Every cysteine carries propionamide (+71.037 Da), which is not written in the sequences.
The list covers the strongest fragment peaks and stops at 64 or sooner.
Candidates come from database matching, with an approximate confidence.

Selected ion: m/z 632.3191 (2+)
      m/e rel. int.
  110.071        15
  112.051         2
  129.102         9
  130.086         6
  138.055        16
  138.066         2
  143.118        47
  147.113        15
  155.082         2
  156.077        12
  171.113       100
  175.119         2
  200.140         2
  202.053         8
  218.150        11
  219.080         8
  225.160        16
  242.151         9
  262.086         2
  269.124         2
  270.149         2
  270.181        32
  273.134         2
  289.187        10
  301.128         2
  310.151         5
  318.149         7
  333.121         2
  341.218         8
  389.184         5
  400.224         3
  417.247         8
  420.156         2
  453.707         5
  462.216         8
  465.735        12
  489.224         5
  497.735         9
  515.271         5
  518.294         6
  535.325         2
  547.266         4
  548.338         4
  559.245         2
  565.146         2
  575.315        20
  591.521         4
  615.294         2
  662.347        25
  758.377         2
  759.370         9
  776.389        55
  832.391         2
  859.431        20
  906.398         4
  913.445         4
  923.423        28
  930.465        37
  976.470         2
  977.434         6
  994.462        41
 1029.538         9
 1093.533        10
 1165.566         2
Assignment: VAVAM[+15.9949]NSGTQAAK, probability 90%
PTMs: oxidation on M5; Elemental formula: C51H90N16O19S; Error: -4.1 ppm; Backbone bonds with an ion: 11 of 12; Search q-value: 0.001; Specificity: one end was not made by the enzyme; Order taken from the database: V1-A2
Annotation:
- 171.113: b2
- 776.389: y8
- 143.118: a2
- 994.462: y10
- 930.465: y10-CH4SO
- 270.181: b3
- 923.423: y9
- 662.347: y7
- 575.315: y6
- 859.431: y9-CH4SO
- 147.113: y1
- 465.735: y10-CH4SO^2
- 218.150: y2
- 289.187: y3
- 1093.533: y11
- 759.370: y8-NH3
- 129.102: y1-H2O
- 242.151: internal AVA
- 1029.538: y11-CH4SO
- 497.735: y10^2
- 417.247: y4
- 219.080: internal AM[+15.9949]
- 462.216: y9^2
- 341.218: b4
- 318.149: internal VAM[+15.9949]
- 518.294: y5
- 977.434: y10-NH3
- 130.086: y1-NH3
- 453.707: y9-NH3^2
- 389.184: internal AVAM[+15.9949]
- 489.224: y10-NH3^2
- 515.271: y11-CH4SO^2
- 906.398: y9-NH3
- 547.266: y11^2
- 400.224: y4-NH3
- 262.086: internal M[+15.9949]N
- 333.121: internal AM[+15.9949]N
- 420.156: internal AM[+15.9949]NS
- 758.377: y8-H2O
- 200.140: y2-H2O

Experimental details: enzyme=trypsin. Which instrument? Q Exactive.